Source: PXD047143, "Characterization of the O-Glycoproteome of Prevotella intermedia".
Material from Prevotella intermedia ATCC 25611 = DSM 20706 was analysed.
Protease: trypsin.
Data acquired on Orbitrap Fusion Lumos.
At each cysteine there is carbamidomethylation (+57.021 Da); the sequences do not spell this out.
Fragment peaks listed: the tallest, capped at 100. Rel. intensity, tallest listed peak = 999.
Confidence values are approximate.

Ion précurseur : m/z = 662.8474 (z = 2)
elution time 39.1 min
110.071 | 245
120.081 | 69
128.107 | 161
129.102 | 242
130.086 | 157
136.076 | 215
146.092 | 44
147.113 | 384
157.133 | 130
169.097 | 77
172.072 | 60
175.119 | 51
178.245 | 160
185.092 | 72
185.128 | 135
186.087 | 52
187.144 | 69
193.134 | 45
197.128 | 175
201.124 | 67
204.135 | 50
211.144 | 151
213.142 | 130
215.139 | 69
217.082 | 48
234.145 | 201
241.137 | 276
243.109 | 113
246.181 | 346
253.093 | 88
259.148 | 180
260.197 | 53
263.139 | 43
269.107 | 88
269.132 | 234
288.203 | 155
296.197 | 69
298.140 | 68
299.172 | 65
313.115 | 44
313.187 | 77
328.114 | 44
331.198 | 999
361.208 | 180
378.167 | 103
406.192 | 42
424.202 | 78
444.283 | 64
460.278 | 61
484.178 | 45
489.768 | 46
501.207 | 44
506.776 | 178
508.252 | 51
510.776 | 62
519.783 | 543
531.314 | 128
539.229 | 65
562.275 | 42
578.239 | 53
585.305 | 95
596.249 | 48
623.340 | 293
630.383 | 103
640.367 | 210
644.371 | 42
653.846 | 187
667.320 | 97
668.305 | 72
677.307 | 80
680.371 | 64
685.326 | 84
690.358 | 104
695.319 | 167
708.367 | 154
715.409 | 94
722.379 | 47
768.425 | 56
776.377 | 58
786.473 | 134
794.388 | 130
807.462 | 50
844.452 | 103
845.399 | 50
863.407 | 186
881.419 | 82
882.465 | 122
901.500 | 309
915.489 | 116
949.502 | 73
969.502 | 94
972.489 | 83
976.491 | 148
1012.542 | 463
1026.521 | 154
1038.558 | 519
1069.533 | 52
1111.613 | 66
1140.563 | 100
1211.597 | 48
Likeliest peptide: (+42.01)-LMHDGVVSLPSK
Match confidence: more likely than not
Observed mass: 1323.680 Da
Annotated peaks:
331.20 y3
519.78 y10++
1038.56 y10
147.11 y1
901.50 y9
110.07 imm(H)
129.10 y1-H2O
269.13 b2-H2O
234.15 y2
653.85 p-H2O++
863.41 b8-H2O
259.15 a2
695.32 b6
128.11 a1
130.09 y1-NH3
211.14 internal-LP
976.49 b9-H2O
786.47 y8
794.39 b7
531.31 y5
630.38 y6
667.32 a6
585.31 y11++
253.09 internal-HD
269.11 internal-MH
881.42 b8
677.31 b6-H2O
424.20 b3
313.19 y3-H2O
185.09 internal-PS
201.12 internal-SL
539.23 b4
444.28 y4
510.78 y10-H2O++
776.38 b7-H2O
578.24 b5-H2O
596.25 b5
406.19 b3-H2O